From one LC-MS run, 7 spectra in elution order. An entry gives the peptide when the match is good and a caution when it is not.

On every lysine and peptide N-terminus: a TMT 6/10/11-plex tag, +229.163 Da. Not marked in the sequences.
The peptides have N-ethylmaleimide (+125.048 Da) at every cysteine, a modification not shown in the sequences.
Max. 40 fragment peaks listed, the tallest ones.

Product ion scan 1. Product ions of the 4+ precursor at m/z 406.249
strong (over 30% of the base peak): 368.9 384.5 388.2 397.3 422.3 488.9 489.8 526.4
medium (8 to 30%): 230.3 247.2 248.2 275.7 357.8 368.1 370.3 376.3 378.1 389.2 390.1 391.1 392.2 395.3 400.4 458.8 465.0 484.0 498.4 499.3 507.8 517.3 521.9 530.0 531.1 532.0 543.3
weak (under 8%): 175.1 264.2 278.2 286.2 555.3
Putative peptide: no peptide assigned

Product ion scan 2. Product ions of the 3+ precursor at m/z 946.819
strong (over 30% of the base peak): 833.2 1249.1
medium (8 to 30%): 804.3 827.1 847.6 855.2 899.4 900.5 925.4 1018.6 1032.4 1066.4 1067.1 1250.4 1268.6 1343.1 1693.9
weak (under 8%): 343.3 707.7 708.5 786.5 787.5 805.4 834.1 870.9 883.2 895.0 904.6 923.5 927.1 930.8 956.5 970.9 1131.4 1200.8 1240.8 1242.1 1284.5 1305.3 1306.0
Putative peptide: DGQQGAIGPPGPQGEQGAEGAPAAPVPR
Assignment confidence: uncertain, 60%
Peaks accounted for:
mz,ion
707.7,y7
786.5,b6
899.4,b7
956.5,b8
970.9,y21++
1066.4,b21++
1284.5,b26++

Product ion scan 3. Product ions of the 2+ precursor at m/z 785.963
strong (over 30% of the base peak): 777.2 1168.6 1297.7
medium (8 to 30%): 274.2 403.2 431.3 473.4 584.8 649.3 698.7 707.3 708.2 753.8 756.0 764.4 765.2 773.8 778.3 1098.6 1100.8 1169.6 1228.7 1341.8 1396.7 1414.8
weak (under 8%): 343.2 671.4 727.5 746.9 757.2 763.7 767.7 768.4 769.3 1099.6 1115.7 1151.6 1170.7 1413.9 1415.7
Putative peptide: SRPVASILDEVR
Assignment confidence: uncertain, 60%
Peaks accounted for:
mz,ion
274.2,y2
403.2,y3
473.4,b2
584.8,b9++
649.3,b10++
777.2,precursor-H2O++
1098.6,y10
1099.6,y10 iso1
1151.6,b9-NH3
1168.6,b9
1169.6,b9 iso1
1297.7,b10
1396.7,b11

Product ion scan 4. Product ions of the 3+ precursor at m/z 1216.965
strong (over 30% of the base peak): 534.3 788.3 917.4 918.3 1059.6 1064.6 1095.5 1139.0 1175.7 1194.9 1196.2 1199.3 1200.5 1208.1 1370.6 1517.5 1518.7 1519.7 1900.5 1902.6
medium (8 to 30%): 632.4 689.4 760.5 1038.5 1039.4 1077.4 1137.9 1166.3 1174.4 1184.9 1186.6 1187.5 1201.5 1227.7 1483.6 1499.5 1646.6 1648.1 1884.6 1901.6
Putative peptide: none found

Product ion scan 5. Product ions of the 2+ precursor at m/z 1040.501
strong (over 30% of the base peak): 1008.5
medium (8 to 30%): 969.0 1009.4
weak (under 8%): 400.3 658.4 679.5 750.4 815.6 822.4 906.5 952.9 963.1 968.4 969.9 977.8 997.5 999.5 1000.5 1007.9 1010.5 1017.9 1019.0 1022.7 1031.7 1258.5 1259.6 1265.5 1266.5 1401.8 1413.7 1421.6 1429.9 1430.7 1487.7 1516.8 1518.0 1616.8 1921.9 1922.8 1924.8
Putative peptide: not identified

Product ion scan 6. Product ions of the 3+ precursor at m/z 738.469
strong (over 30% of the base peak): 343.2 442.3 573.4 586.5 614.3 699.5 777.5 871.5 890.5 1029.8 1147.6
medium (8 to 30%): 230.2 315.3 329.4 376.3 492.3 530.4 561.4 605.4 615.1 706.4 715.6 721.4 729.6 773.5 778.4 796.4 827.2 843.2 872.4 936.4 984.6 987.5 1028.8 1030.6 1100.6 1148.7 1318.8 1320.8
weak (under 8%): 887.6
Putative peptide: LPAFNRTLALLGEVLK
Assignment confidence: outside chance, 30%
Peaks accounted for:
mz,ion
315.3,a1
343.2,b1
376.3,y1
721.4,y11++
843.2,y13-H2O++
936.4,y15++
1029.8,b7
1030.6,b7 iso1

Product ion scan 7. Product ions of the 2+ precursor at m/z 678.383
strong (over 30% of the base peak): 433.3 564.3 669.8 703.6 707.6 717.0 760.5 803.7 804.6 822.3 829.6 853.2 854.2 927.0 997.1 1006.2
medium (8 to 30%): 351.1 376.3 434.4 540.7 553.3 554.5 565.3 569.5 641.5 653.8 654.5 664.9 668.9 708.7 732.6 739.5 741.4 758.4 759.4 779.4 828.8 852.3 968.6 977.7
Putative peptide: unassigned

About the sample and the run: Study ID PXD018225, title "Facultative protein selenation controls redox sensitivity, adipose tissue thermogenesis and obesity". Organism of origin: Mus musculus. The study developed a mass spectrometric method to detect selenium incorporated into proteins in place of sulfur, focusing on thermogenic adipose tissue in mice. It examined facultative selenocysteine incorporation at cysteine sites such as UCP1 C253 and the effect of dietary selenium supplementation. The peptides come from proteins digested with trypsin. How were the spectra acquired? On LTQ Orbitrap Velos, using CID. Fragment m/z values are accurate only to about 0.5.